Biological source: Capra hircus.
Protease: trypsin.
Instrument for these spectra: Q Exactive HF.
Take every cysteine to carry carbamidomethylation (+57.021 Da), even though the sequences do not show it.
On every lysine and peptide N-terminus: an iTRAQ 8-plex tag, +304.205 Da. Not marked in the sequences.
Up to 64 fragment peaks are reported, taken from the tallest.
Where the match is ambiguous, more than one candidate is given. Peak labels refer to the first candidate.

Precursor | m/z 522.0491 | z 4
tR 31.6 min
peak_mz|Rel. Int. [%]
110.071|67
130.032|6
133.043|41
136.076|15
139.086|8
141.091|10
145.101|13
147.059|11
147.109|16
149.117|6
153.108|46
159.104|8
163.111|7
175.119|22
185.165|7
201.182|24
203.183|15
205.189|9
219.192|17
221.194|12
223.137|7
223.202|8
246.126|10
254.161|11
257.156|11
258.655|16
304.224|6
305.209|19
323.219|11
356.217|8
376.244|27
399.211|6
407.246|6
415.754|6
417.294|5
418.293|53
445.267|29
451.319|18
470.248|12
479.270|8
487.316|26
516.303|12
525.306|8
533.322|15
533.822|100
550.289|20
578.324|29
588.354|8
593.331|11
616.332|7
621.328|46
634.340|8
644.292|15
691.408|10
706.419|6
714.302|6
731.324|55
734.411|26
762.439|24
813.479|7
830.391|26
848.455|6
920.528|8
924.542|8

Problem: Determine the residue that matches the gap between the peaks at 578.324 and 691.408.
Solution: Measured gap 113.084 versus residue mass 113.084: a match to leucine or isoleucine (L/I).

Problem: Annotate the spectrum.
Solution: 110.071 -> immonium H | 133.043 -> immonium C(cam) | 305.209 -> tag ion | 356.217 -> y(6)^3+ | 407.246 -> y(4)^2+ | 418.293 -> b(1) | 451.319 -> y(1) | 479.270 -> internal-PRPQ | 525.306 -> y(6)-NH3^2+ | 533.822 -> y(6)^2+ | 578.324 -> b(2) | 616.332 -> internal-PRPQH | 691.408 -> b(3) | 813.479 -> y(4)

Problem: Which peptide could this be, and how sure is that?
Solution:
1) ICLVNDPRPQHK (confidence 95%)